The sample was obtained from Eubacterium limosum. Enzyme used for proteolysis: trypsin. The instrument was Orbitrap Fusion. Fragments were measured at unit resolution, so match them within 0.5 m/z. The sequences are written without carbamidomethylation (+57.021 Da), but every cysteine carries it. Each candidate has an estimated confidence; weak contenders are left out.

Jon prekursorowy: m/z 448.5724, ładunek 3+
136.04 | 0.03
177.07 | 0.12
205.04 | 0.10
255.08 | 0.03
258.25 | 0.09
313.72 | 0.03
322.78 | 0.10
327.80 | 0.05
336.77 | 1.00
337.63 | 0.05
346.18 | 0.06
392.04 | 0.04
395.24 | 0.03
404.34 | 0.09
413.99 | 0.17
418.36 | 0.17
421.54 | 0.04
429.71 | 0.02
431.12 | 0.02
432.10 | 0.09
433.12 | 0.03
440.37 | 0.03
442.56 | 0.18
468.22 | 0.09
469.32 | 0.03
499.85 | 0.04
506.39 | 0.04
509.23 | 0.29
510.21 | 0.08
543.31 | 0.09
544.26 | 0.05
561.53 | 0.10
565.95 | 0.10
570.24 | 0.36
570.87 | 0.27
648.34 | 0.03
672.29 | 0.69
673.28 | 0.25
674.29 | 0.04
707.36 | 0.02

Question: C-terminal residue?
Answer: Residue: lysine (K).

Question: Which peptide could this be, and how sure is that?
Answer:
* GFKPLEYYQAK (0.99)

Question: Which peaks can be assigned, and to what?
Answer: {"336.77": "y5++ or b6++", "672.29": "y5+ or b6+", "570.24": "y9++", "509.23": "y4+", "442.56": "parent-H2O+++", "418.36": "b7++", "177.07": "a2+", "205.04": "b2+", "543.31": "b5+", "510.21": "y4+ iso1", "346.18": "y3+", "499.85": "b8++", "506.39": "y8++", "136.04": "immonium Y", "255.08": "y4++"}

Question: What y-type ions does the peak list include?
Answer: y3, y4, y8 and y9.